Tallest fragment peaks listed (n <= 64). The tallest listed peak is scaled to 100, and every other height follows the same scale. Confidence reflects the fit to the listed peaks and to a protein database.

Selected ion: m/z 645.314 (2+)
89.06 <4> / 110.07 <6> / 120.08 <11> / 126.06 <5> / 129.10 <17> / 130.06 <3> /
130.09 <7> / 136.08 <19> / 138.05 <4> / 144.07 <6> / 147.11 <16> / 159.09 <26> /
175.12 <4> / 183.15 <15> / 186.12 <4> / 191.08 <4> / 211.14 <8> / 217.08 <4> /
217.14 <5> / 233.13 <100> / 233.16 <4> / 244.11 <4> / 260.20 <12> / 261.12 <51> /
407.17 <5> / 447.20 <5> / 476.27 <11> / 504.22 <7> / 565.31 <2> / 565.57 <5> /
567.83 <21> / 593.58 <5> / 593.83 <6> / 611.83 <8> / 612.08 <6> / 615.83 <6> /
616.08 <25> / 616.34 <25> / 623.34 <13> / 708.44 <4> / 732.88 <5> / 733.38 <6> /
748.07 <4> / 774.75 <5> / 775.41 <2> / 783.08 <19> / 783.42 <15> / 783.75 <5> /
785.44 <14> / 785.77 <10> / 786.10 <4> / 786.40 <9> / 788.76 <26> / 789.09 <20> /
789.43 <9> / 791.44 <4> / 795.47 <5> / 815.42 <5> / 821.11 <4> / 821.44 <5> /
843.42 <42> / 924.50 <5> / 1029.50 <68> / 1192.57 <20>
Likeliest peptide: PYWGYFSELK
Estimated confidence: 99%
Cleavages seen: 8 of 9
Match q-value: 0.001
From protein: NADH dehydrogenase [ubiquinone] 1 alpha subcomplex subunit 8 (NEZAVI_LOCUS10602, A0A9P0HGL6)
Species: Nezara viridula
Precursor neutral mass: 1288.613 Da
Stretches of unproven order: S7-E8
Ions assigned: 147.11: y1 +K; 260.20: y2 +L; 476.27: y4 +SE; 623.34: y5 +F; 786.40: y6 +Y; 843.42: y7 +G; 1029.50: y8 +W; 1192.57: y9 +Y; 261.12: b2 +PY; 447.20: b3 +W; 504.22: b4 +G; 129.10: y1-H2O; 130.09: y1-NH3; 233.13: a2; 217.08: internal SE; 244.11: internal WG; 407.17: internal YWG; 120.08: imm F; 136.08: imm Y; 159.09: imm W

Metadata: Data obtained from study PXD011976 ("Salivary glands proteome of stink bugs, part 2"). Sample species: Nezara viridula. Salivary gland proteomes of two phytophagous stink bugs, the invasive brown marmorated stink bug and the native southern green stink bug, were characterised by LC-MS/MS to compare salivary protein functions relevant to plant-insect interactions. This part of the dataset holds the southern green stink bug sample. Digestion protease: trypsin. The data come from Q Exactive Plus.